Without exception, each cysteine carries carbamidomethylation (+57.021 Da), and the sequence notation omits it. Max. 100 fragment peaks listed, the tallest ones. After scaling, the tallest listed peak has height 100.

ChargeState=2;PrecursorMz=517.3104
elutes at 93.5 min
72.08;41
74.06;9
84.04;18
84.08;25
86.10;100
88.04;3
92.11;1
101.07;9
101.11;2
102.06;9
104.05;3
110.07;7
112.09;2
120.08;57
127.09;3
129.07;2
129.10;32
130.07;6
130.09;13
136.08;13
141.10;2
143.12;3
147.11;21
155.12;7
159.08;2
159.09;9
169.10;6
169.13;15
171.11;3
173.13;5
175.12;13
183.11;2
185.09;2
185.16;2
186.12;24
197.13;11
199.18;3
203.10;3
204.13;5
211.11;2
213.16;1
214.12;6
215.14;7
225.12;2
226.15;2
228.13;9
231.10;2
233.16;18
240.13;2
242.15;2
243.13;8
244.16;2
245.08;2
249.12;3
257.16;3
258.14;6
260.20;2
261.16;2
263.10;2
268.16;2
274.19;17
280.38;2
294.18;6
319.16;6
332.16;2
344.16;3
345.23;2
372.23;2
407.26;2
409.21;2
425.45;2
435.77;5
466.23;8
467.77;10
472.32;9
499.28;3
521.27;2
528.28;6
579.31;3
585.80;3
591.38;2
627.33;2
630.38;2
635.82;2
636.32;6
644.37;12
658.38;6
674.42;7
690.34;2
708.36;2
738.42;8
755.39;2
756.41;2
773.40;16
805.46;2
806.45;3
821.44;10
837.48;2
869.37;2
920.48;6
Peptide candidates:
  VPVM[Oxidation]LALFK | 99%
PTMs: oxidation on M4 | Molecular formula: C50H84N10O11S | Error: +2.0 ppm | Intensity explained: 48% | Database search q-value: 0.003 | Precursor neutral mass: 1032.606 Da | Residues the ladder does not order: L5-A6
Interpreted peaks: 147.11 -> y1; 294.18 -> y2; 407.26 -> y3; 591.38 -> y5; 738.42 -> y6; 467.77 -> y8^2+; 197.13 -> b2; 129.10 -> y1-H2O; 130.09 -> y1-NH3; 674.42 -> y6-CH4SO; 435.77 -> y8-CH4SO^2+; 169.13 -> a2; 344.16 -> int PVM[Oxidation]; 528.28 -> int PVM[Oxidation]LA; 72.08 -> imm(V); 84.08 -> imm(K-NH3); 86.10 -> imm(L/I); 101.11 -> imm(K); 104.05 -> imm(M); 120.08 -> imm(F)

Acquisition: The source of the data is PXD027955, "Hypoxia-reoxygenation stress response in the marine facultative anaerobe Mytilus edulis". The sample was sourced from Mytilus edulis. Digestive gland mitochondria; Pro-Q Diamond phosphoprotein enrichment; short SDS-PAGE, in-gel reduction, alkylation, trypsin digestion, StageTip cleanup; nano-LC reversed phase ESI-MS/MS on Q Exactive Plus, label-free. Sample details: material: digestive gland mitochondria; extract: phosphoprotein enrichment; treatment: hypoxia-reoxygenation (10 min anoxia, 15 min reoxygenation). Proteins were subjected to digestion with trypsin.